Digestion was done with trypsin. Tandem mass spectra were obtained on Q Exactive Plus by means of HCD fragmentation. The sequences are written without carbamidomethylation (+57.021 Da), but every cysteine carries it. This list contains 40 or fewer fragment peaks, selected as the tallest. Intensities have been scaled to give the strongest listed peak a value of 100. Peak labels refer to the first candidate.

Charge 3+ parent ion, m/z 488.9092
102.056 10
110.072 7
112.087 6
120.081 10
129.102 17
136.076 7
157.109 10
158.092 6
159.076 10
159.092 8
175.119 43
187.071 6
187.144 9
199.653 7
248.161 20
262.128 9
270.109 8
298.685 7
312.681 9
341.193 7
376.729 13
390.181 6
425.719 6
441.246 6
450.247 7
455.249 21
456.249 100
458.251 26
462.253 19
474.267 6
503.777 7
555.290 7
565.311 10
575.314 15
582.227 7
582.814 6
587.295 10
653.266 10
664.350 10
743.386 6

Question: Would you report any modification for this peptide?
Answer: Yes. Present: phosphorylation on S4.

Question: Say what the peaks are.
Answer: 175.119 y1 | 458.251 y3 | 587.295 y4 | 743.386 y6 | 157.109 b2(2+) | 390.181 b6(2+) | 158.092 y1-17 | 248.161 b4-98(2+) | 312.681 b5-98(2+) | 341.193 b6-98(2+) | 455.249 b8-98(2+) | 503.777 b9-98(2+) | 456.249 precursor-98(3+) | 159.076 int(EG-28) | 187.071 int(EG) | 102.056 imm E | 112.087 imm R-17 | 159.092 imm W

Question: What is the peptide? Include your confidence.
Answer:
  RRLS[+79.9663]EGVEPWR | 0.99

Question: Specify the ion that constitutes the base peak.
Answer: The ion at m/z 456.249 is precursor-98(3+), corresponding to the whole peptide after loss of phosphoric acid.

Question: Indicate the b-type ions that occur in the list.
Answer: b2 and b6.

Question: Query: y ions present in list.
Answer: y1, y3, y4 and y6.

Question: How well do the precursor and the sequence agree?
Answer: Error in ppm: +1.6 (calculated m/z 488.9084).